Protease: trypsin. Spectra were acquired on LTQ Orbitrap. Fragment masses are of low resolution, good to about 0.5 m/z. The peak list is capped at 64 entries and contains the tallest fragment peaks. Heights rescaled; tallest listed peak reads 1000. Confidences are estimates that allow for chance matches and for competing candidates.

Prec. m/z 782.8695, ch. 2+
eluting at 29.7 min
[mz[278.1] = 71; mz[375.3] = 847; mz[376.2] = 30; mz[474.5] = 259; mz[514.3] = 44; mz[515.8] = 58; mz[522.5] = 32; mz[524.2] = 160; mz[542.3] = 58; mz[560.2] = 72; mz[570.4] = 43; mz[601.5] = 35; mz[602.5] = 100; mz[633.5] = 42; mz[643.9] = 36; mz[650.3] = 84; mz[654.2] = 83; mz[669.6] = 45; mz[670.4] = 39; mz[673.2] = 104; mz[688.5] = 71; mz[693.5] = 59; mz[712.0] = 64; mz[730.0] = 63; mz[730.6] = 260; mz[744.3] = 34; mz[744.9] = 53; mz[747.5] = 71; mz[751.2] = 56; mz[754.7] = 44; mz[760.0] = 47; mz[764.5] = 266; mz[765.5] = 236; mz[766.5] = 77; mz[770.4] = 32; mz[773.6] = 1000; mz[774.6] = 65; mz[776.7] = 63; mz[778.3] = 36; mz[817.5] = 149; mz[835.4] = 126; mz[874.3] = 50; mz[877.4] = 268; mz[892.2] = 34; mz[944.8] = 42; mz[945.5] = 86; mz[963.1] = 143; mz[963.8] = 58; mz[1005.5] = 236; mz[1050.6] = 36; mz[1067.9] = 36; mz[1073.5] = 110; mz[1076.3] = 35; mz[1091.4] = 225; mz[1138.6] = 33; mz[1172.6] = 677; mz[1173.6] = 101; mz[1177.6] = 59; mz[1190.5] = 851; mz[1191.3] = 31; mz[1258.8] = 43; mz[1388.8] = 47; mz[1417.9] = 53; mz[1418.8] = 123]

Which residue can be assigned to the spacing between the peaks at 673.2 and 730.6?
The interval measures 57.4 and matches glycine (G), residue mass 57.0.

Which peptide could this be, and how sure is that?
EEETAQFGAQVPMK, 0.99

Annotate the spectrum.
prec-H2O(2+): 773.6
b11: 1190.5
y3: 375.3
b11-H2O: 1172.6
y8: 877.4
y7: 730.6
y4: 474.5
y9: 1005.5
b10: 1091.4
b7-H2O: 817.5
b7: 835.4
b13: 1418.8
b10-H2O: 1073.5
y6: 673.2
y5: 602.5
b9-H2O: 945.5
y12(2+): 654.2
b5: 560.2
y2: 278.1
b6: 688.5
y11: 1177.6
b5-H2O: 542.3
b8-H2O: 874.3
b8: 892.2
y3 isotope: 376.2

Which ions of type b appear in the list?
b5, b6, b7, b8, b10, b11 and b13.

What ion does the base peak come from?
m/z 773.6 is labelled prec-H2O(2+), which refers to the whole peptide after loss of water.